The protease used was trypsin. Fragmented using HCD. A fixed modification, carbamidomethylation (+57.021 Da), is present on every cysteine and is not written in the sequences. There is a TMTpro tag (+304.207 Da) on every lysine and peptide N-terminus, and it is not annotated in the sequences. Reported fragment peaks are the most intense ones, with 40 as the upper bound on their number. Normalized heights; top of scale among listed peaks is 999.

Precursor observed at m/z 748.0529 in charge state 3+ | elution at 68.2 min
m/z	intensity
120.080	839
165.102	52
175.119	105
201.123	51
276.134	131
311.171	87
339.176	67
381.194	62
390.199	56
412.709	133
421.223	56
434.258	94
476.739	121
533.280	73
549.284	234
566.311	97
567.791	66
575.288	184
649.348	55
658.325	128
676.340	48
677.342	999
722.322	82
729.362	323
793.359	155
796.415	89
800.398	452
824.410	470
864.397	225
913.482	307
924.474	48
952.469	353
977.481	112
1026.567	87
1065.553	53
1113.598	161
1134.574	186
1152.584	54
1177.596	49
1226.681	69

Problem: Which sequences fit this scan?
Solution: EDQFQLSLLAAM(+15.99)GNTQR, probability 0.99

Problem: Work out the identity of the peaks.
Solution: 677.342 b3 | 120.080 imm F | 824.410 b4 | 800.398 y8-64 | 952.469 b5 | 729.362 y7-64 | 913.482 y9-64 | 549.284 b2 | 864.397 y8 | 1134.574 b7-18 | 575.288 y5 | 1113.598 y11-64 | 793.359 y7 | 276.134 int(QF) | 658.325 y6-64 | 977.481 y9 | 175.119 y1 | 434.258 b1 | 796.415 a4 | 1026.567 y10-64 | 722.322 y6 | 1226.681 y12-64 | 649.348 a3 | 1152.584 b7 | 1065.553 b6 | 201.123 int(LS) | 1177.596 y11 | 924.474 a5